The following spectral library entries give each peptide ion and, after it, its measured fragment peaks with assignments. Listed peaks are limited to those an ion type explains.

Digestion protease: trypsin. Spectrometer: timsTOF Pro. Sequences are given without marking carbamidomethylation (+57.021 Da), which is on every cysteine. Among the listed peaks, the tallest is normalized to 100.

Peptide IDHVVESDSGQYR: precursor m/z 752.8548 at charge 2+
366.174 9 b3
437.246 3 a4
465.243 10 b4
536.315 1 a5
564.314 14 b5
610.294 1 y5
638.795 14 y11^2+
675.352 3 b6-H2O
795.323 1 y7-NH3
812.352 18 y7
941.384 5 y8
1040.464 18 y9
1139.528 2 y10
1391.611 15 y12
1504.696 100 precursor
Estimated confidence: 99%